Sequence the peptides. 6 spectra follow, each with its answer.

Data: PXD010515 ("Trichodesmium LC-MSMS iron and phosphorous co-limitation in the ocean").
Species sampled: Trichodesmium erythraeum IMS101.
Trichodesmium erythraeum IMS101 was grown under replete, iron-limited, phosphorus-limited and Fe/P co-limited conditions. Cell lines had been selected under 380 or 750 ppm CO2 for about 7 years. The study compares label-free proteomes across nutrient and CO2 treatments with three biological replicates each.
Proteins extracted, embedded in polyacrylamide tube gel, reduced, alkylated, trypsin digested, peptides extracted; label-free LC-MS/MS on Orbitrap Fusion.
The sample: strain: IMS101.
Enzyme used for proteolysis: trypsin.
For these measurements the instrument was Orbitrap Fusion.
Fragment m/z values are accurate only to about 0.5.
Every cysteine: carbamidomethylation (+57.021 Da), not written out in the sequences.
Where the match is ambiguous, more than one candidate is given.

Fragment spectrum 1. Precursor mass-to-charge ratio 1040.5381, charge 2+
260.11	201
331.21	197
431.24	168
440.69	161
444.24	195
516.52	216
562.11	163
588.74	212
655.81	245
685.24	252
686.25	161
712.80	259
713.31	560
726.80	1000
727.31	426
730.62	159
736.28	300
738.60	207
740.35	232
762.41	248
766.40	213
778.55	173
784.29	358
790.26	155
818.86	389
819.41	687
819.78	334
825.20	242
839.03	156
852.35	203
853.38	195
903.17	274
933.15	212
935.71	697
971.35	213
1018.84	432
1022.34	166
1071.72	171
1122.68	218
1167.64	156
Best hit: LAACCHVTTETAHLAIALK
Estimated confidence: 0.90
Calculated mass: 2079.0605 Da; Error: +0.5 ppm; Backbone bonds with an ion: 6 of 18; Order not fixed by the main ion series: L1-H6, V7-T8, T9-H13, L14-A15, L18-K19
Fragment annotation: 726.80 b13²⁺, 713.31 b6, 818.86 b15²⁺, 784.29 a7, 685.24 a6, 260.11 y2, 331.21 y3, 444.24 y4, 1167.64 y11

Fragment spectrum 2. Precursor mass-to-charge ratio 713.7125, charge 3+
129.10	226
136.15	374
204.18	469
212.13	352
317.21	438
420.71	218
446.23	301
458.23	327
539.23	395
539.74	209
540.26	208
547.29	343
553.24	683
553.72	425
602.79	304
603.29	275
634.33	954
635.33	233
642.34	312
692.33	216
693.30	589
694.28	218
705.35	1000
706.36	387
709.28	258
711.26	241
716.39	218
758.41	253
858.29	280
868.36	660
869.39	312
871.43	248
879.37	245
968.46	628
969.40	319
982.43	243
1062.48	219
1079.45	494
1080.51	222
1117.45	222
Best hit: RSTLPSPNDHVILQVTM(ox)SK
Estimated confidence: 0.90
Calculated mass: 2138.1154 Da; Error: +0.1 ppm; Backbone bonds with an ion: 6 of 18; Order not fixed by the main ion series: R1-L4, P5-S6, P7-D9, Q14-K19
Fragment annotation: 553.24 b10²⁺, 968.46 b9, 317.21 a3, 458.23 b4, 969.40 b9 isotope, 642.34 b6, 602.79 b11²⁺, 709.28 y6, 871.43 b16-NH3²⁺ or b16-H2O²⁺, 129.10 a1 or y1-H2O, 716.39 b13²⁺

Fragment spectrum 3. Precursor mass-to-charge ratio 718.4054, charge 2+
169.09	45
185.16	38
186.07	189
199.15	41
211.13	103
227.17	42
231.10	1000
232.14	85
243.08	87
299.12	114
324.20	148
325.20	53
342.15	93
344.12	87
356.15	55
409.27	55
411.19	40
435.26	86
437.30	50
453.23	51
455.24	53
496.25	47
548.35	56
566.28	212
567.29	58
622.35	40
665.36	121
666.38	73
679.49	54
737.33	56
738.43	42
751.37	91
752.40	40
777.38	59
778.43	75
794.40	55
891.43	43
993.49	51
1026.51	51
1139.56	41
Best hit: GQLEPLLIEVLPD
Estimated confidence: 0.99
Calculated mass: 1434.7970 Da; Error: -0.5 ppm; Backbone bonds with an ion: 6 of 12; Order not fixed by the main ion series: G1-Q2, E4-L7, I8-E9, P12-D13
Fragment annotation: 231.10 y2, 186.07 b2, 299.12 b3, 751.37 b7, 344.12 y3, 993.49 b9, 169.09 b2-NH3, 411.19 b4-NH3, 752.40 b7 isotope

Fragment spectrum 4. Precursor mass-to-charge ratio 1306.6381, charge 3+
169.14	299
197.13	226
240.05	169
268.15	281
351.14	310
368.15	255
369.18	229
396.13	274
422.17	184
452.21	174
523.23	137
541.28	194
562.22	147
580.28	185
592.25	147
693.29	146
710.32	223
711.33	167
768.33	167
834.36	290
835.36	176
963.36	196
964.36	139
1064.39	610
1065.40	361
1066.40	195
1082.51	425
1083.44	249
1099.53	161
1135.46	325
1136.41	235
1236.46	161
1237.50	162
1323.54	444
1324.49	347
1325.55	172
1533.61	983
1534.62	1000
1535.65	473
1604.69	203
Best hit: QQGVTTLNKEPANTSSSTTPVATAPISTATENQENSSR
Estimated confidence: 0.90
Calculated mass: 3916.8886 Da; Error: +1.0 ppm; Backbone bonds with an ion: 10 of 37; Order not fixed by the main ion series: Q1-E10, P11-T23, P25-I26, N32-Q33, E34-R38
Fragment annotation: 1534.62 y14 isotope, 1533.61 y14, 1064.39 y9, 1323.54 y12, 1082.51 b10-NH3, 1065.40 y9 isotope, 1324.49 y12 isotope, 1135.46 y10, 834.36 y7, 396.13 b4-NH3, 1083.44 b10-NH3 isotope, 1136.41 y10 isotope, 710.32 b7-H2O, 1604.69 y15, 963.36 y8, 541.28 b10-H2O²⁺, 835.36 y7 isotope, 240.05 b2-NH3, 1236.46 y11, 1099.53 b10, 592.25 y5, 964.36 y8 isotope

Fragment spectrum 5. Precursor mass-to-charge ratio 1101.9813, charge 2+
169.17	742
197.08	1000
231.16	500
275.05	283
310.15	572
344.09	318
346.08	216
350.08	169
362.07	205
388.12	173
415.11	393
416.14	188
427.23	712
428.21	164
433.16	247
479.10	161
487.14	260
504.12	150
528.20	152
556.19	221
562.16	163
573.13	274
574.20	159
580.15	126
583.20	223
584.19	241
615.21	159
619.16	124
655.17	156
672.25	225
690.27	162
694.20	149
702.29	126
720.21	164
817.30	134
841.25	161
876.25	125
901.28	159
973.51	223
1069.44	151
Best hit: CNSAASVGEYSASM(ox)DETPVLV
Estimated confidence: 0.90
Calculated mass: 2201.9457 Da; Error: +1.1 ppm; Backbone bonds with an ion: 9 of 20; Order not fixed by the main ion series: C1-N2, S6-V7, G8-E9, Y10-E16, P18-V19, L20-V21
Fragment annotation: 427.23 y4, 231.16 y2, 415.11 b4-H2O, 344.09 b3-H2O, 275.05 b2, 573.13 b6-H2O, 487.14 b5-NH3, 433.16 b4, 672.25 b7-H2O, 362.07 b3, 428.21 y4 isotope, 690.27 b7, 528.20 y5, 504.12 b5, 876.25 b9

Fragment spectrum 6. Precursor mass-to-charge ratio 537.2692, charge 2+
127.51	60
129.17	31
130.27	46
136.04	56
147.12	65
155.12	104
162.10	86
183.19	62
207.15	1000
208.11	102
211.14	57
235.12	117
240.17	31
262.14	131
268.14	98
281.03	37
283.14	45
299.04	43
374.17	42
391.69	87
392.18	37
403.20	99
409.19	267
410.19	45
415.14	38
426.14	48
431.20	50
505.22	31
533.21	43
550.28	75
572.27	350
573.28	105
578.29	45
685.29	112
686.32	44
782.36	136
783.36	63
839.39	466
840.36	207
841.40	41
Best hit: SFGPLYFDK
Estimated confidence: 0.99
Calculated mass: 1072.5229 Da; Error: +0.8 ppm; Backbone bonds with an ion: 7 of 8; Order not fixed by the main ion series: S1-F2
Fragment annotation: 207.15 a2, 839.39 y7, 572.27 y4, 409.19 y3, 840.36 y7 isotope, 782.36 y6, 262.14 y2, 235.12 b2, 685.29 y5, 573.28 y4 isotope, 391.69 y6²⁺, 147.12 y1, 783.36 y6 isotope, 136.04 Imm-Y, 410.19 y3 isotope, 686.32 y5 isotope, 392.18 y3-NH3, 129.17 y1-H2O